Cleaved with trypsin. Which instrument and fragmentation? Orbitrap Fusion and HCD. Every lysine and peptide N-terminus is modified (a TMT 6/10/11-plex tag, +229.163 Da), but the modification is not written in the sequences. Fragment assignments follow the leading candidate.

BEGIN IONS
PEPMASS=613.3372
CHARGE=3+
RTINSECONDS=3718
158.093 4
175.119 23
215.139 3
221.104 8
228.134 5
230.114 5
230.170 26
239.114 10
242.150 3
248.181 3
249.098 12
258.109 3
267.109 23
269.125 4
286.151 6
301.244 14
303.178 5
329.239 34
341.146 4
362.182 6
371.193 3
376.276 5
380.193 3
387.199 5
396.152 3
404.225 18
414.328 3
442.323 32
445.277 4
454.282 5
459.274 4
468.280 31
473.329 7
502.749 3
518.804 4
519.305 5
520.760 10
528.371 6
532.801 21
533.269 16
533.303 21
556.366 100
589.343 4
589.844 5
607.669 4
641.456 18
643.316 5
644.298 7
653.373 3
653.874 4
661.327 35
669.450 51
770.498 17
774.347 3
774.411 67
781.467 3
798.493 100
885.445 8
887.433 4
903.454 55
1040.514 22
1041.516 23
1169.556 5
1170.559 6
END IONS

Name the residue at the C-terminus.
Arginine, R.

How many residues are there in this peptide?
It contains 13 residues.

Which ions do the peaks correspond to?
y_1 +R = 175.119 | y_2 +Q = 303.178 | y_3 +T = 404.225 | y_4 +E = 533.269 | y_5 +Q = 661.327 | y_6 +L = 774.411 | y_7 +E = 903.454 | y_8 +H = 1040.514 | y_8 2+ = 520.760 | y_9 +E = 1169.556 | b_1 +V = 329.239 | b_2 +I = 442.323 | b_3 +N = 556.366 | b_4 +L = 669.450 | b_5 +E = 798.493 | b_6 2+ +H = 468.280 | b_7 2+ +E = 532.801 | b_8 2+ +L = 589.343 | b_9 2+ +Q = 653.373 | y_1-NH3 = 158.093 | y_2-NH3 = 286.151 | y_3-NH3 = 387.199 | y_5-H2O = 643.316 | y_5-NH3 = 644.298 | y_7-H2O = 885.445 | b_5-NH3 = 781.467 | b_6-H2O 2+ = 459.274 | a_1 = 301.244 | a_2 = 414.328 | a_3 = 528.371 | a_4 = 641.456 | a_5 = 770.498 | parent-NH3 3+ = 607.669 | internal IN = 228.134 | internal TQ = 230.114 | internal EH-CO = 239.114 | internal LQ = 242.150 | internal EH-H2O = 249.098 | internal QE = 258.109 | internal EH = 267.109 | internal LEH-H2O = 362.182 | internal ELQ = 371.193 | internal LEH = 380.193 | internal EHE = 396.152 | tag ion = 230.170 | b_7 2+ M+1 = 533.303 | b_8 2+ M+1 = 589.844 | b_9 2+ M+1 = 653.874 | y_8 M+1 = 1041.516 | y_9 M+1 = 1170.559

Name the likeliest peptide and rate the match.
VINLEHELQETQR
Chance of being right: 99%

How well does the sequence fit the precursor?
Calculated m/z: 613.3372; error: +0.1 ppm.

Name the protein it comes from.
Neurabin-1 (Spn, M9NFI9), residues 1552 to 1564 (not unique: other genes encoding it, 1).

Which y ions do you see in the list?
y1, y2, y3, y4, y5, y6, y7, y8 and y9.